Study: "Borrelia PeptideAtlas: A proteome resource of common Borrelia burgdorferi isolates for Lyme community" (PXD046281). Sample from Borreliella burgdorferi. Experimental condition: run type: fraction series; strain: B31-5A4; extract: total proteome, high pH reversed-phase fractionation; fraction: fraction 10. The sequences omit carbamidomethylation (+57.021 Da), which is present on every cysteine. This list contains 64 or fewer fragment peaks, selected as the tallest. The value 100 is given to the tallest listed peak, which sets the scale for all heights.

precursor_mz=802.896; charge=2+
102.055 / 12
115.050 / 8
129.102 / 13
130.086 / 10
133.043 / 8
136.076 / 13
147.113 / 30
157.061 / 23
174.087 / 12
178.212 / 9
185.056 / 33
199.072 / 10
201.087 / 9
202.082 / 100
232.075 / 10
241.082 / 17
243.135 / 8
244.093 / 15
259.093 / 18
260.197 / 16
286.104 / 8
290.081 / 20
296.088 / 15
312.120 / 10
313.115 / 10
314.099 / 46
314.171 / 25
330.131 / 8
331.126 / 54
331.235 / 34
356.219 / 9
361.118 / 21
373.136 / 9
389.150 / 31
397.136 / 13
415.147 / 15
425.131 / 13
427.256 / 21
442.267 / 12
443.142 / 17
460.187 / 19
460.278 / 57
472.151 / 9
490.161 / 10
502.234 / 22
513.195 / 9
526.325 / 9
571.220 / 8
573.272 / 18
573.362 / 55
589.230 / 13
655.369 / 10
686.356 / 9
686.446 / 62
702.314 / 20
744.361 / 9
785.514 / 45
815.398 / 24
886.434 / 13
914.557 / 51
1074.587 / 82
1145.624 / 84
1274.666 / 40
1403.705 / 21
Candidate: SNEEACEVIIEAIK (very strong)
Calculated mass: 1603.7763 Da
Intensity explained: 82%
Bond coverage: 12 of 13
Neutral mass: 1603.777 Da
Peaks accounted for:
147.113: y1 +K
260.197: y2 +I
331.235: y3 +A
460.278: y4 +E
573.362: y5 +I
686.446: y6 +I
785.514: y7 +V
914.557: y8 +E
1074.587: y9 +C
1145.624: y10 +A
1274.666: y11 +E
1403.705: y12 +E
202.082: b2 +SN
331.126: b3 +E
129.102: y1-H2O
130.086: y1-NH3
442.267: y4-H2O
185.056: b2-NH3
313.115: b3-H2O
314.099: b3-NH3
443.142: b4-NH3
513.195: b5-H2O
174.087: a2
201.087: int EA
232.075: int AC
241.082: int EE-H2O
243.135: int IE
244.093: int NE
259.093: int EE
290.081: int CE
312.120: int EEA-H2O
314.171: int IEA
330.131: int EEA
356.219: int IIE
361.118: int EAC
373.136: int NEE
389.150: int CEV
427.256: int IIEA
460.187: int ACEV
490.161: int EEAC
502.234: int CEVI
102.055: imm. E
133.043: imm. C(cam)